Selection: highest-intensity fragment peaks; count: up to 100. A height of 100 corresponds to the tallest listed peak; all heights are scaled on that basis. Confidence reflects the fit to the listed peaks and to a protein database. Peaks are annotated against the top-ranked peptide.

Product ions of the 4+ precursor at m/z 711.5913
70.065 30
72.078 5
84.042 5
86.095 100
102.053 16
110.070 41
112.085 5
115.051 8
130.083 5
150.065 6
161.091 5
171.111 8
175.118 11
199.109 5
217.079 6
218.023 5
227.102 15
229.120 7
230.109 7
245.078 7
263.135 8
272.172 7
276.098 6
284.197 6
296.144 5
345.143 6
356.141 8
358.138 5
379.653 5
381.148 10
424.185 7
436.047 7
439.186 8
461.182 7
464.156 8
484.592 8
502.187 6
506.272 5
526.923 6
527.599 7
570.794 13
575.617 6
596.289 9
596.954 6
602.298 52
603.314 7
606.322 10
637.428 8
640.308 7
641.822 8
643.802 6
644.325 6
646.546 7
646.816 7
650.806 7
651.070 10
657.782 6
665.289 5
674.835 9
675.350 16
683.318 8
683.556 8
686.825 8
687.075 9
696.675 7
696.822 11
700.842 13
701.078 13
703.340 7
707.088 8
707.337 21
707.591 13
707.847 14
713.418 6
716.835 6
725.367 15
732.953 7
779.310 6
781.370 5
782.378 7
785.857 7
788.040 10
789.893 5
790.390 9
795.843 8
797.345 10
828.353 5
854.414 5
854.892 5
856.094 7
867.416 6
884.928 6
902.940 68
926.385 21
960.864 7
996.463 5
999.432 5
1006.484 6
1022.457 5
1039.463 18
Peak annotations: imm P = 70.07, imm V = 72.08, imm L/I = 86.10, imm E = 102.05, imm H = 110.07, imm R-NH3 = 112.09, b1 = 115.05, y1 = 175.12, int PE-CO = 199.11, int PE = 227.10, y2 = 272.17, int PEE = 356.14, b3 = 381.15, y8^2 = 506.27, y13^3 = 526.92, y9^2 = 570.79, y15^3 = 602.30, y10^2 = 606.32, int PEETHA = 665.29, y11^2 = 674.84, prec-H2O^4 = 707.09, prec-NH3^4 = 707.34, prec-NH3^4 iso1 = 707.59, prec-NH3^4 iso2 = 707.85, y12^2 = 725.37, y13-NH3^2 = 781.37, y20^3 = 788.04, y13^2 = 789.89, y13^2 iso1 = 790.39, b7 = 797.35, y14^2 = 854.41, y22^3 = 867.42, y15^2 = 902.94, b8 = 926.39, b9 = 1039.46
Rank 1: (+43.01)-AEHTSLDELPEETHAEVFEAHRPR
Confidence: possible, 50%
Close rivals: anything else (possible, 50%)

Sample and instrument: Material from Haloferax mediterranei ATCC 33500 was analysed. The sample: strain: R-4 (ATCC 33500); material: membrane fraction (detergent micelles); genotype: wild type; treatment: anaerobic with 50 mM nitrate (denitrifying); time: 6 days anaerobic incubation; medium: 20% salt water with 0.5% yeast extract; extract: Triton X-100 solubilised membrane proteins; method: reversed-phase peptide LC, positive ESI QTOF, Auto MS/MS. Digestion was done with trypsin. How were the ions fragmented? By CID.